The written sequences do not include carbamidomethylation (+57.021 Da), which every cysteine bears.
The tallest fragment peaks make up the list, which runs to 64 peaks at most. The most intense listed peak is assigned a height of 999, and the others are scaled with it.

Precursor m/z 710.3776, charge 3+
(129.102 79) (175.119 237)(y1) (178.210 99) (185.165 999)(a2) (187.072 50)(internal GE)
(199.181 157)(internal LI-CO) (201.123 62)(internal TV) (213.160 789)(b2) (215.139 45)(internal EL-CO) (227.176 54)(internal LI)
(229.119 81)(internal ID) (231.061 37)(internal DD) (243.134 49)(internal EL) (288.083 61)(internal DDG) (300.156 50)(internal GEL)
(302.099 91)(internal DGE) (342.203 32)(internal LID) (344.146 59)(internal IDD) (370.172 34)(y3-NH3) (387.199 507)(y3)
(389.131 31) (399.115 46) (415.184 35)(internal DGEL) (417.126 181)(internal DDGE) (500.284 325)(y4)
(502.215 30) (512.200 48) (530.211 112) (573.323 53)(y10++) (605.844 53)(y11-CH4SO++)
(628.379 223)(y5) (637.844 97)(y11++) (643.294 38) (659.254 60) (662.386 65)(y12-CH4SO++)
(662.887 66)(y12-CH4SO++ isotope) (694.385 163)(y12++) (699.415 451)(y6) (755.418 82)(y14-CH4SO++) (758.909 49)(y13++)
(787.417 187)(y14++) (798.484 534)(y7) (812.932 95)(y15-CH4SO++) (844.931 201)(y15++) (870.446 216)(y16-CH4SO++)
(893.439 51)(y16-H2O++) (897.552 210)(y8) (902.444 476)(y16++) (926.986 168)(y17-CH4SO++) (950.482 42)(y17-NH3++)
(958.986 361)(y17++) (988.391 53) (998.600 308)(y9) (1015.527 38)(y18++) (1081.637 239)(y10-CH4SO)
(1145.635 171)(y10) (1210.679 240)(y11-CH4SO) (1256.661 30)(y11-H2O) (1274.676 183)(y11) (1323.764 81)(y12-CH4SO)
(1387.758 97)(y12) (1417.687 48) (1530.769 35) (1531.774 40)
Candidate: VLIDDGELEM(+15.99)TVVAKLPDR (secure, 99%)
Modified residues: oxidation on M10 | Mass error: +1.1 ppm | Cleavages seen: 17 of 18 | Observed mass: 2128.111 Da

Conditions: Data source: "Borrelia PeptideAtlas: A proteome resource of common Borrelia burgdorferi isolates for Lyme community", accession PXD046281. Taxon: Borreliella burgdorferi. Sample conditions: run type: fraction series; strain: B31-5A4; extract: total proteome, high pH reversed-phase fractionation; fraction: fraction 2.